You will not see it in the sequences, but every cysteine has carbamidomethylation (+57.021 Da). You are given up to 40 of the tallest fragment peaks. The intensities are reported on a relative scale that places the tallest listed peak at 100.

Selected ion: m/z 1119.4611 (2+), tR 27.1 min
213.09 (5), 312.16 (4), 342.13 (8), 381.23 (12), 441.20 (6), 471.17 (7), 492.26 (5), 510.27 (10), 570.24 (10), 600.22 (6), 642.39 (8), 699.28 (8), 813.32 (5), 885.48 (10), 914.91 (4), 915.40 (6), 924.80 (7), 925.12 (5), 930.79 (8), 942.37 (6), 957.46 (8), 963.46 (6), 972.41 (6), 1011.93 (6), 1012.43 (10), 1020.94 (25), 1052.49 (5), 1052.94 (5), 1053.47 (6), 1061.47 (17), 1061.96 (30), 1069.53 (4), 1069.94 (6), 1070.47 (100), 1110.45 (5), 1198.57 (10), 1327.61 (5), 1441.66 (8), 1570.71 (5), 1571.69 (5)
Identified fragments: precursor-H3PO4++ 1070.47; y17-H3PO4++ 1020.94; y3 381.23; y4 510.27; y10-H3PO4 1198.57; y7 885.48; b5 570.24; y12-H3PO4 1441.66; b6 699.28; y5 642.39; int PDE 342.13; int PDEE 471.17; y17++ 1069.94; int PDEEE 600.22; b4 441.20; y16-H3PO4++ 972.41; b8 942.37; precursor-H2O++ 1110.45; int PD 213.09; y13-H3PO4 1570.71; y11-H3PO4 1327.61; y4-H2O 492.26; b7 813.32; b3 312.16; y9-H3PO4 1069.53; y15-H3PO4++ 914.91
Candidate peptides:
1) VPDEEENEES(ph)DNEK(+4)ETEK(+4) (confidence 99%)
Modified residues: phosphorylation on S10, a SILAC label on K14 and a SILAC label on K18 | Matched intensity: 70% | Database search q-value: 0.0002 | Protein match: DNA topoisomerase 2-alpha (TOP2A, P11388) | Residues: 1097-1114 | Precursor neutral mass: 2236.908 Da

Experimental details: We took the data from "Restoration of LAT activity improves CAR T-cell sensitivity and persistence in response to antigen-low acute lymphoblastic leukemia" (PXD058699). The specimen is from Homo sapiens. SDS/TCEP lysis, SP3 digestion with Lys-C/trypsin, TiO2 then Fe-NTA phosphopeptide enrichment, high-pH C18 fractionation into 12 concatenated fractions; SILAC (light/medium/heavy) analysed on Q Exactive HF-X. The sample: strain: Jurkat (CD22BBz CAR clone) co-incubated with NALM6; material: cells; time: 15 min co-incubation; extract: phosphopeptides (TiO2 and Fe-NTA enrichment); fraction: high pH fraction 11. For digestion, trypsin was used. Instrument: Q Exactive HF-X (fragmentation by HCD).